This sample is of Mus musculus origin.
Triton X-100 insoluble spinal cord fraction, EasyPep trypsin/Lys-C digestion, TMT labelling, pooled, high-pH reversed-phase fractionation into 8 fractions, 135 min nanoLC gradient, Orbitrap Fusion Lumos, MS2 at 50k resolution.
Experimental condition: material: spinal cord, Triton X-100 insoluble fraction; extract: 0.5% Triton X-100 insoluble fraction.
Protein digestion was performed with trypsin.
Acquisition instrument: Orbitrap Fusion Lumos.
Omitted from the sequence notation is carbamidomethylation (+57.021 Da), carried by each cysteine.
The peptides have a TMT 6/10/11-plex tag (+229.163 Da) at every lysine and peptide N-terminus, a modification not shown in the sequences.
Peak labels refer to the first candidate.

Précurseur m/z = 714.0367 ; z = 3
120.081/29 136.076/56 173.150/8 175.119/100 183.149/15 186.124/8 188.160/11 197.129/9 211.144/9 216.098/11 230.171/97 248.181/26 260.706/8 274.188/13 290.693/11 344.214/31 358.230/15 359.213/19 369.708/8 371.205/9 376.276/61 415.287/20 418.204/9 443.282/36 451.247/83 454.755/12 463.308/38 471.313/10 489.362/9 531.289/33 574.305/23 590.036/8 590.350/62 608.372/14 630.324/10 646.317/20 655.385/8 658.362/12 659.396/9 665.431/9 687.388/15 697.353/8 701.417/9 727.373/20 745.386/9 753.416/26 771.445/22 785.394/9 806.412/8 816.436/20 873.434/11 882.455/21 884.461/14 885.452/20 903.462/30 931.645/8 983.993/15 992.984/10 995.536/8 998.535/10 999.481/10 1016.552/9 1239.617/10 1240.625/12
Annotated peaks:
ion	m/z
y1	175.119
y3	418.204
y4	531.289
y5	646.317
y7 2+	451.247
b1	344.214
b2	443.282
b3	590.350
b4	753.416
b5	882.455
b6	995.536
b8	1239.617
y6-NH3	785.394
y7-NH3	884.461
y8-NH3	999.481
y10-H2O	1240.625
a2	415.287
int. DVR	371.205
immonium F	120.081
immonium Y	136.076
tag ion	230.171
ID: NVFYELEDVRDIQDR (0.99)
Molecular formula: C91[13C]4H147N24[15N]O31
Calculated mass: 2139.0799 Da
Cleavages seen: 11 of 14
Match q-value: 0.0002
Source protein: SRC kinase signaling inhibitor 1 (Srcin1, Q9QWI6)
Residues: 306-320
Protein's organism: Mus musculus
Order not shown by the fragments: E7-D8, V9-R10, Q13-D14